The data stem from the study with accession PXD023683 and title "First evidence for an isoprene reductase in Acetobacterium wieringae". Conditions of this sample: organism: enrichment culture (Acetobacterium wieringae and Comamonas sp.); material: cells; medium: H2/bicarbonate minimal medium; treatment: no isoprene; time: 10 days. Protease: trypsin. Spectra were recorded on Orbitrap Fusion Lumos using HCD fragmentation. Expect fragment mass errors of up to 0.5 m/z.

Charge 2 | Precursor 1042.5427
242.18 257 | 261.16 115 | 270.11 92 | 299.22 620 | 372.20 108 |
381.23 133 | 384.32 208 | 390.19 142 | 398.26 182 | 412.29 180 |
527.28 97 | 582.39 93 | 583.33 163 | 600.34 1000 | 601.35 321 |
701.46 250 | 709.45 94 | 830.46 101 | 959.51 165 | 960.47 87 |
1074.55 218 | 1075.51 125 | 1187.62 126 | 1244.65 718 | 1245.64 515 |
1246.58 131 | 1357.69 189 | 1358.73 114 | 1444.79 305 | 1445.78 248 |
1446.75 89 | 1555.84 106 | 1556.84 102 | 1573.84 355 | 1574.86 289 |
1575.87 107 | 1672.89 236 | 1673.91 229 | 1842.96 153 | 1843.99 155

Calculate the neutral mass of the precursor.
Neutral mass = 2 × (m/z − 1.00728) = 2083.071 Da.

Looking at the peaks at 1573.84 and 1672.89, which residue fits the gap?
Subtraction gives 99.05, which matches the residue mass of valine (V) (99.07).

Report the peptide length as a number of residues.
Length: 19 residues.

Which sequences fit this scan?
- IQGLVESIGLDEETPIENK	firm

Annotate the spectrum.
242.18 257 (b_2+) | 261.16 115 (y_2+) | 270.11 92 (unassigned) | 299.22 620 (b_3+) | 372.20 108 (y_3-H2O+) |
381.23 133 (unassigned) | 384.32 208 (a_4+) | 390.19 142 (y_3+) | 398.26 182 (unassigned) | 412.29 180 (b_4+) |
527.28 97 (unassigned) | 582.39 93 (y_5-H2O+) | 583.33 163 (y_5-NH3+) | 600.34 1000 (y_5+) | 601.35 321 (y_5+ M+1) |
701.46 250 (y_6+) | 709.45 94 (b_7-H2O+) | 830.46 101 (y_7+) | 959.51 165 (y_8+) | 960.47 87 (y_8+ M+1) |
1074.55 218 (y_9+) | 1075.51 125 (y_9+ M+1) | 1187.62 126 (y_10+) | 1244.65 718 (y_11+) | 1245.64 515 (y_11+ M+1) |
1246.58 131 (unassigned) | 1357.69 189 (y_12+) | 1358.73 114 (y_12+ M+1) | 1444.79 305 (y_13+) | 1445.78 248 (y_13+ M+1) |
1446.75 89 (unassigned) | 1555.84 106 (y_14-H2O+) | 1556.84 102 (y_14-H2O+ M+1) | 1573.84 355 (y_14+) | 1574.86 289 (y_14+ M+1) |
1575.87 107 (unassigned) | 1672.89 236 (y_15+) | 1673.91 229 (y_15+ M+1) | 1842.96 153 (y_17+) | 1843.99 155 (y_17+ M+1)

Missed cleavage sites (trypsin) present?
Missed sites: 0.

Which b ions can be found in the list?
b2, b3 and b4.